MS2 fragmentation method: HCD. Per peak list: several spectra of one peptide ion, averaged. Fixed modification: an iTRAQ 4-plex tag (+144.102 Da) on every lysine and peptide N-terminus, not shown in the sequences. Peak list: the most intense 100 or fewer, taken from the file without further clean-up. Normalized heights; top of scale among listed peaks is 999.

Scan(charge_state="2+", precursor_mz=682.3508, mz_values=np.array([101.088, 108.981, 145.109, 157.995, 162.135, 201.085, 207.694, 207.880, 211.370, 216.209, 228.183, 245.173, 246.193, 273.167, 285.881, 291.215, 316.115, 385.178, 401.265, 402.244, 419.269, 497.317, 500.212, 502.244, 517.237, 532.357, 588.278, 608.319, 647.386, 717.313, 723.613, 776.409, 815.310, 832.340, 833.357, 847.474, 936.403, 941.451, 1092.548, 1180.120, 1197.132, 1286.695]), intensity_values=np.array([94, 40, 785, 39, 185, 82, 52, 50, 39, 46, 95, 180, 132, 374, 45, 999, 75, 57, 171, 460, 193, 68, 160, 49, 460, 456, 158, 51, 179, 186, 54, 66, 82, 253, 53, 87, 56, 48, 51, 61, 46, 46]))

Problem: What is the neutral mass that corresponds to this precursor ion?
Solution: That works out to 1362.687 Da: (m/z − 1.00728) × 2.

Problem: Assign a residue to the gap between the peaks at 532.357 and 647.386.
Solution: The peaks are 115.029 apart, matching aspartate (D) with residue mass 115.027.

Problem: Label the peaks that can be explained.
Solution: 291.215 y_1, 419.269 y_2, 532.357 y_3, 647.386 y_4, 776.409 y_5, 847.474 y_6, 273.167 b_1, 517.237 b_3, 588.278 b_4, 717.313 b_5, 832.340 b_6, 401.265 y_2-H2O, 402.244 y_2-NH3, 385.178 b_2-NH3, 500.212 b_3-NH3, 815.310 b_6-NH3, 245.173 a_1, 201.085 int. AE, 316.115 int. EDA, 145.109 intact tag, 833.357 b_6 isotope

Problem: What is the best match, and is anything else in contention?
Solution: QEDAEDLQK
P(correct): 99%

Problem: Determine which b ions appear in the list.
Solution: b1, b3, b4, b5 and b6.

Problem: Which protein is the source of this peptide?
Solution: Signal recognition particle subunit SRP54, chloroplastic (FFC, P37107), residues 388 to 396.

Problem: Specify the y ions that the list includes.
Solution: y1, y2, y3, y4, y5 and y6.